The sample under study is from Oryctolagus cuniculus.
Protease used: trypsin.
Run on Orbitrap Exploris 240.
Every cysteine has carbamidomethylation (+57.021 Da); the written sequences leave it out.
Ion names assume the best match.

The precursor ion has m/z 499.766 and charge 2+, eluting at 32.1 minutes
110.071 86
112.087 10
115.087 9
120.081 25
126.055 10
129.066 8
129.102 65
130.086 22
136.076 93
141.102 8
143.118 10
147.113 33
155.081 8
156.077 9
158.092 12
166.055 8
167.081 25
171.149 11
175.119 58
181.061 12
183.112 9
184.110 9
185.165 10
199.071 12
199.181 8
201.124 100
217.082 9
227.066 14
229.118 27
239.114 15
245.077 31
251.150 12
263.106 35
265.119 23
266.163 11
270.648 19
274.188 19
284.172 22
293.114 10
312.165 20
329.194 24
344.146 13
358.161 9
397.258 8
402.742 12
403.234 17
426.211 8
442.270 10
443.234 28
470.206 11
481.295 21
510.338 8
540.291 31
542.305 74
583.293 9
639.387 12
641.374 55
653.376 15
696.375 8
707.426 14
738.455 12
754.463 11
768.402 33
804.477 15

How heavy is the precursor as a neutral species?
997.517 Da; that is (m/z − 1.00728) times 2.

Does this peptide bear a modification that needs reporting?
No, nothing to report.

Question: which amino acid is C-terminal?
It is arginine (R).

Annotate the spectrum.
[(112.087, "R-NH3 immonium"), (158.092, "y1-NH3"), (175.119, "y1"), (217.082, "a2"), (227.066, "b2-H2O"), (245.077, "b2"), (312.165, "y3-NH3"), (329.194, "y3"), (358.161, "b3"), (426.211, "y4-NH3"), (443.234, "y4"), (542.305, "y5"), (641.374, "y6"), (754.463, "y7")]

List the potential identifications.
EDIVVNPGR
Conf.: 0.99
Probably co-isolated: DIDIHEVR, 2+, precursor 498.76. Ions: b2 229.118, y2 274.188, b3 344.146, y3 403.234, y4 540.291, y5 653.376, y6 768.402